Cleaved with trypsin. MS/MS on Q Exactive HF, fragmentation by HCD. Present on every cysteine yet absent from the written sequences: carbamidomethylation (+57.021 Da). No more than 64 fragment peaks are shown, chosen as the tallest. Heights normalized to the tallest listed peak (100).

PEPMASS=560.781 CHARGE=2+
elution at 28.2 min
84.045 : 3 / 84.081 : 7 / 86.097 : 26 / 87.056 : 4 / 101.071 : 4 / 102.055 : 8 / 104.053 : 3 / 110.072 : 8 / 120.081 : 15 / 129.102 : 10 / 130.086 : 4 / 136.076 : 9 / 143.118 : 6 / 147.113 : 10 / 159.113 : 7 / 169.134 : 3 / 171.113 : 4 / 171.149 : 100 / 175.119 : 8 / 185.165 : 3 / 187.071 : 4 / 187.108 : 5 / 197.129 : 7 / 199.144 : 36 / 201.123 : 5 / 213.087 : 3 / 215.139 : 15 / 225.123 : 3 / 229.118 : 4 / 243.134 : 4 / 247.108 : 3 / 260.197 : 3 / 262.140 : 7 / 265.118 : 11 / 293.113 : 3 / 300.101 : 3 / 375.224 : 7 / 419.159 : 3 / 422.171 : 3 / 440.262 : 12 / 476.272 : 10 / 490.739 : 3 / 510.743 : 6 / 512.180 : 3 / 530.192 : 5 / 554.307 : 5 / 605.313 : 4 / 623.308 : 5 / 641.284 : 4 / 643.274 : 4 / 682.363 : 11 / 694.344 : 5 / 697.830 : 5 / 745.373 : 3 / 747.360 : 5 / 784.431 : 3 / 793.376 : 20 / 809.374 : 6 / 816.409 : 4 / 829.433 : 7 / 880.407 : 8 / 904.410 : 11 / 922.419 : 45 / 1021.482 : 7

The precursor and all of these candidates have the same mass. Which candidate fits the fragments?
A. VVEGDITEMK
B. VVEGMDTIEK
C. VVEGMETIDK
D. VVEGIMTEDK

C = VVEGMETIDK. Matched b and y ions: 5 for A, 6 for B, 9 for C and 6 for D.

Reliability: 99%
Fragment matches:
| m/z | ion |
|---|---|
| 147.11 | y1 |
| 262.14 | y2 |
| 375.22 | y3 |
| 476.27 | y4 |
| 605.31 | y5 |
| 793.38 | y7 |
| 922.42 | y8 |
| 1021.48 | y9 |
| 199.14 | b2 |
| 129.10 | y1-H2O |
| 130.09 | y1-NH3 |
| 904.41 | y8-H2O |
| 171.15 | a2 |
| 187.07 | internal EG |
| 197.13 | internal TI-H2O |
| 201.12 | internal VE-CO |
| 215.14 | internal TI |
| 229.12 | internal VE |
| 419.16 | internal GMET |
| 84.05 | imm E-H2O |
| 84.08 | imm K-NH3 |
| 86.10 | imm L/I |
| 102.06 | imm E |
| 104.05 | imm M |
Looks chimeric with: EYFGANPPAR, charge 2, m/z 561.27; its peaks: y1 175.12, b2 293.11, y4 440.26, y5 554.31, y7 682.36, y8 829.43